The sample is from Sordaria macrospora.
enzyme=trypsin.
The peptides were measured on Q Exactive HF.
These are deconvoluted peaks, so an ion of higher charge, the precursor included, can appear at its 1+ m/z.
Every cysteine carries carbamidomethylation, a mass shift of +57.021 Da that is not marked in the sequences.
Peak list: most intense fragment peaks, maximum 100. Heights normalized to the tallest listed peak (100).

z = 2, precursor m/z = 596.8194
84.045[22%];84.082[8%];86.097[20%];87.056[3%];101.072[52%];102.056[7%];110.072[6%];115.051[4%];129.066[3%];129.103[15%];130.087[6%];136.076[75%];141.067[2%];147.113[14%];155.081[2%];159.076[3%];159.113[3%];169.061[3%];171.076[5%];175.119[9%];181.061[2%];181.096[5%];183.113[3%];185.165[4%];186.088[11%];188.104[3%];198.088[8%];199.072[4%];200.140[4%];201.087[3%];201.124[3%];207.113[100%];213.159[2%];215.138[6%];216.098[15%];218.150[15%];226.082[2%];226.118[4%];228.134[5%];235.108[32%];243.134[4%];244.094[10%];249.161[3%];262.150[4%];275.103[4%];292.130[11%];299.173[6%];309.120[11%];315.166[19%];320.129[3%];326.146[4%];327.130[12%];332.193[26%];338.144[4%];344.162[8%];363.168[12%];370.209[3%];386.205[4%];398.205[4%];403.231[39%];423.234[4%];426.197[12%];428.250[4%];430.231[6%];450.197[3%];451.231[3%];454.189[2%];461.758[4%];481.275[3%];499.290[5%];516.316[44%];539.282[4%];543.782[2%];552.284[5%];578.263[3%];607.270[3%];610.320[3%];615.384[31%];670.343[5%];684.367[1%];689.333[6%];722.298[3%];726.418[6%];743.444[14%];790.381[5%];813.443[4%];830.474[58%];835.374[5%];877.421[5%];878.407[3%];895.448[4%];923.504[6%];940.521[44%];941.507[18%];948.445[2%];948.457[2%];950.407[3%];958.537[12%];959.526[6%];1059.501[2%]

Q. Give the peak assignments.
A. y1 147.113, y2 218.150, y3 332.193, y4 403.231, y5 516.316, y6 615.384, y7 743.444, y8 830.474, y9 958.537, b2 235.108, b3 363.168, b4 450.197, b5 578.263, y1-18 129.103, y1-17 130.087, y2-18 200.140, y2-17 201.124, y3-17 315.166, y4-17 386.205, y5-17 499.290, y7-17 726.418, y8-17 813.443, y9-18 940.521, y9-17 941.507, a2 207.113, int(VL-28) 185.165, int(AN) 186.088, int(QS-28) 188.104, int(QS-18) 198.088, int(VL) 213.159, int(QS) 216.098, int(QV) 228.134, int(YQ) 292.130, int(LAN) 299.173, int(LANA) 370.209, int(SQVL) 428.250, immonium Q-17 84.045, immonium K-17 84.082, immonium L/I 86.097, immonium N 87.056, immonium Q 101.072, immonium Y 136.076

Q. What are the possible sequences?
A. AYQSQVLANAK
How sure: 0.99